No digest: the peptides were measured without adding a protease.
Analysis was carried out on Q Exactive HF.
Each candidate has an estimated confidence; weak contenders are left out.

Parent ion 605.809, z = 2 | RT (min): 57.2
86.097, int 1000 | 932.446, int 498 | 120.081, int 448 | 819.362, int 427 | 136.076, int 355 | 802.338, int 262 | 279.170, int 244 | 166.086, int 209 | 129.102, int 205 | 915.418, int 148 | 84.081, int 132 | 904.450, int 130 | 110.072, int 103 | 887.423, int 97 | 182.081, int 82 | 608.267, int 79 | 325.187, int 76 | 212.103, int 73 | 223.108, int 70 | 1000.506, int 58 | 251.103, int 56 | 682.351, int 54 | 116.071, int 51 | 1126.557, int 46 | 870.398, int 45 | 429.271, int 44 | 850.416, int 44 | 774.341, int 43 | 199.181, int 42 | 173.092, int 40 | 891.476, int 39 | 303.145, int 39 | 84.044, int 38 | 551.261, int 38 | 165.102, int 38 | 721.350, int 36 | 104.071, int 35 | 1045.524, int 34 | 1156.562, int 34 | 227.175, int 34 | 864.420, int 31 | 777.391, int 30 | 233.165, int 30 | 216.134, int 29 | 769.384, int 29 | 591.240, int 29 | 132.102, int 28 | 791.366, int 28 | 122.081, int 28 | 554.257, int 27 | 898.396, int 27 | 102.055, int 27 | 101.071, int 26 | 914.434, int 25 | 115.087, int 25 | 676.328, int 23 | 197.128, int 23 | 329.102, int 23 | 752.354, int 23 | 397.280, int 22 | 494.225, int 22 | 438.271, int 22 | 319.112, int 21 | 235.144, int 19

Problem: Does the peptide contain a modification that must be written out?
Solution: No, none to report.

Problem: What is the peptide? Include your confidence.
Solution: YSKDNPNLLF (very high, 99%)

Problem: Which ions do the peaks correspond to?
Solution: 84.081 [K-NH3 immonium], 86.097 [L/I immonium], 120.081 [F immonium], 136.076 [Y immonium], 166.086 [y1], 199.181 [internal-LL-CO], 212.103 [internal-NP], 216.134 [internal-SK], 223.108 [a2], 227.175 [internal-LL], 251.103 [b2], 279.170 [y2], 325.187 [internal-PNL], 438.271 [internal-PNLL], 494.225 [b4], 591.240 [b5-NH3], 608.267 [b5], 791.366 [a7], 802.338 [b7-NH3], 819.362 [b7], 904.450 [a8], 914.434 [b8-H2O], 915.418 [b8-NH3], 932.446 [b8], 1045.524 [b9]

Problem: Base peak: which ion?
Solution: The identity of the m/z 86.097 peak is L/I immonium: the immonium ion of leucine or isoleucine.

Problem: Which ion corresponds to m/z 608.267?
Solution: For m/z 608.267, the assignment is b5: the first 5 residues (YSKDN), charge 1+.